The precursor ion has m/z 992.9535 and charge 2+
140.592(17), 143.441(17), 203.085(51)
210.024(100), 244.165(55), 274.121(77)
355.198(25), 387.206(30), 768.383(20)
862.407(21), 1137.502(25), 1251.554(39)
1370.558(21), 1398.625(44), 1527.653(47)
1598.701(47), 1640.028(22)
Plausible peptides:
1. AMALAEFNSTSN[+0.9840]TSWEPK (90%)
PTMs: deamidation on N12; Theoretical neutral mass: 1983.8884 Da; Share of listed intensity explained: 70%; Backbone bonds with an ion: 9 of 17; Order not fixed by the main ion series: A1-M2, S9-S11, N12-E16, P17-K18
Marked peaks:
| m/z | ion |
|---|---|
| 203.085 | b2 |
| 244.165 | y2 |
| 274.121 | b3 |
| 355.198 | y3-H2O |
| 387.206 | b4 |
| 862.407 | y7 |
| 1137.502 | y10 |
| 1251.554 | y11 |
| 1398.625 | y12 |
| 1527.653 | y13 |
| 1598.701 | y14 |

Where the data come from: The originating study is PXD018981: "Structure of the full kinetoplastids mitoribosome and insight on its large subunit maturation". Species listed for the study: Leishmania tarentolae and Trypanosoma cruzi cruzi. Proteins were proteolysed with trypsin. Tandem mass spectra were obtained on Q Exactive.